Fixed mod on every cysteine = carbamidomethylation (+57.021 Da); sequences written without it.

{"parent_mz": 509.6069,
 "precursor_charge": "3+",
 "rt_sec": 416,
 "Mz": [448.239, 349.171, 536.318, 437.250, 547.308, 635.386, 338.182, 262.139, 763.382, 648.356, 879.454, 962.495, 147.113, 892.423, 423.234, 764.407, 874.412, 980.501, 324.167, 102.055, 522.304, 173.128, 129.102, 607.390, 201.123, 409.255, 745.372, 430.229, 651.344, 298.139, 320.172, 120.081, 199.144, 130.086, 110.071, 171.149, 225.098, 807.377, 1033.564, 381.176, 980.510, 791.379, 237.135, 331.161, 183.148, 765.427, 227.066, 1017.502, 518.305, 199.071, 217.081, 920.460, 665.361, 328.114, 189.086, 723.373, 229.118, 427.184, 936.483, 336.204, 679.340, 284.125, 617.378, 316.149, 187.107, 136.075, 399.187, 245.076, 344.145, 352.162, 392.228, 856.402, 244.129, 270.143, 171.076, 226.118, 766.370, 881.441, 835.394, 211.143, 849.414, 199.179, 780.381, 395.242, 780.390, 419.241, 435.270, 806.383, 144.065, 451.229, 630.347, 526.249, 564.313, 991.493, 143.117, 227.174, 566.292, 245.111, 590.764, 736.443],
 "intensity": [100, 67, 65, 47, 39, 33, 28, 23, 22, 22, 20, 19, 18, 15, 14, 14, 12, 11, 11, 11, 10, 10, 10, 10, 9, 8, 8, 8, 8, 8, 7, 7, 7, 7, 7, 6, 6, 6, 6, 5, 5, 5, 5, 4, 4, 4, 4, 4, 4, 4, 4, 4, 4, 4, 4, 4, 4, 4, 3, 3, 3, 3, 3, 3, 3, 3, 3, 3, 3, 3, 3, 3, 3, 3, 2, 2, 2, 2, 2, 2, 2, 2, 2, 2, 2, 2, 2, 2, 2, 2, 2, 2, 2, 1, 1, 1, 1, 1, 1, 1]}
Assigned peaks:
147.113  y1 +K
262.139  y2 +D
349.171  y3 +S
448.239  y4 +V
547.308  y5 +V
648.356  y6 +T
763.382  y7 +D
892.423  y8 +E
991.493  y9 +V
201.123  b2 +IS
338.182  b3 +H
437.250  b4 +V
536.318  b5 +V
635.386  b6 +V
879.454  b8 +ED
980.501  b9 +T
129.102  y1-H2O
130.086  y1-NH3
244.129  y2-H2O
245.111  y2-NH3
331.161  y3-H2O
430.229  y4-H2O
630.347  y6-H2O
745.372  y7-H2O
874.412  y8-H2O
320.172  b3-H2O
419.241  b4-H2O
518.305  b5-H2O
617.378  b6-H2O
962.495  b9-H2O
173.128  a2
409.255  a4
607.390  a6
171.149  internal VV-CO
187.107  internal VS
189.086  internal DT-CO
199.071  internal DT-H2O
199.144  internal VV
217.081  internal DT
225.098  internal SH
227.066  internal ED-H2O
229.118  internal VE
237.135  internal HV
245.076  internal ED
298.139  internal DTV-H2O
316.149  internal DTV
324.167  internal SHV
336.204  internal HVV
344.145  internal VED
423.234  internal SHVV
435.270  internal HVVV
102.055  Imm-E
110.071  Imm-H
Best hit: ISHVVVEDTVVSDK (very strong, 99%)
Elemental formula: C66H111N17O24 | Calculated mass: 1525.7988 Da | Matched intensity: 82% | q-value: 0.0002 | Neutral mass: 1525.799 Da

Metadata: The sample was digested using trypsin. For these measurements the instrument was Orbitrap Fusion Lumos.